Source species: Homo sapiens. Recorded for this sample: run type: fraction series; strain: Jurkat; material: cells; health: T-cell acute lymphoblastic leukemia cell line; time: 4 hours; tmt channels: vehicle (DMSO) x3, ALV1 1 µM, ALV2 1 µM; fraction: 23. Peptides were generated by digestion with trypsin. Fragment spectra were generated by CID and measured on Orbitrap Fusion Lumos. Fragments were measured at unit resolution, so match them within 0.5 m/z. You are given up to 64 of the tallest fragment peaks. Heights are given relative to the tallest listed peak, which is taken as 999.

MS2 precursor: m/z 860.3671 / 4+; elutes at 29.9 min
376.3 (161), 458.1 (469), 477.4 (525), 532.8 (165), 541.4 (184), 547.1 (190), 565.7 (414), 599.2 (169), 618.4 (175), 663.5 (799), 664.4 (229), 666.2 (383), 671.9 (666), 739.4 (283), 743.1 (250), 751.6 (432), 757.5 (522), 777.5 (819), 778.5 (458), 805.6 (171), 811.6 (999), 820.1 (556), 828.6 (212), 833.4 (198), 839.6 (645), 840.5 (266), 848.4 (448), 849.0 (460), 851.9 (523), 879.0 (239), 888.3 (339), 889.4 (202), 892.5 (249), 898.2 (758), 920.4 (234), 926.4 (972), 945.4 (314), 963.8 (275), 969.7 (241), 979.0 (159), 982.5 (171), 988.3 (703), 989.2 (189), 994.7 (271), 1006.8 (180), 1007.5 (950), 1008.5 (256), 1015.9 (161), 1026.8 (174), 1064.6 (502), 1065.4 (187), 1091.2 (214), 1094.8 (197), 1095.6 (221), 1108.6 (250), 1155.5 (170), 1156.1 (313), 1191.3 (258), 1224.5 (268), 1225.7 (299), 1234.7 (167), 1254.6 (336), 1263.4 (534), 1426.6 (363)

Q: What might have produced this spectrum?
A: (+229.16)-LDC(+57.02)C(+57.02)NDGC(+57.02)SDSMVGHNEEASGHNGETK(+229.16) [99%]

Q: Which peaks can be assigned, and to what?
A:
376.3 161 y1+
458.1 469 ?
477.4 525 y2+
532.8 165 b7++
541.4 184 ?
547.1 190 y13+++
565.7 414 ?
599.2 169 y15+++
618.4 175 b3+
663.5 799 y4+
664.4 229 y4+ iso1
666.2 383 ?
671.9 666 y17+++
739.4 283 y19+++
743.1 250 ?
751.6 432 y12++
757.5 522 ?
777.5 819 y5+
778.5 458 ?
805.6 171 ?
811.6 999 ?
820.1 556 y13++
828.6 212 ?
833.4 198 ?
839.6 645 ?
840.5 266 ?
848.4 448 y14++
849.0 460 ?
851.9 523 ?
879.0 239 ?
888.3 339 ?
889.4 202 ?
892.5 249 b5+
898.2 758 y15++
920.4 234 ?
926.4 972 b23+++
945.4 314 b24+++
963.8 275 y16++
969.7 241 b15++
979.0 159 ?
982.5 171 ?
988.3 703 b25+++
989.2 189 ?
994.7 271 y25+++
1006.8 180 ?
1007.5 950 b6+
1008.5 256 b6+ iso1
1015.9 161 ?
1026.8 174 b16++ or y26-H2O+++
1064.6 502 y18++ or b7+
1065.4 187 ?
1091.2 214 b17++
1094.8 197 ?
1095.6 221 ?
1108.6 250 ?
1155.5 170 b18++
1156.1 313 ?
1191.3 258 b19++
1224.5 268 b8+
1225.7 299 b20-H2O++
1234.7 167 b20++
1254.6 336 ?
1263.4 534 b21++
1426.6 363 b10+

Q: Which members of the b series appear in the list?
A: b3, b5, b6, b7, b8, b10, b15, b17, b18, b19, b20, b21, b23, b24 and b25.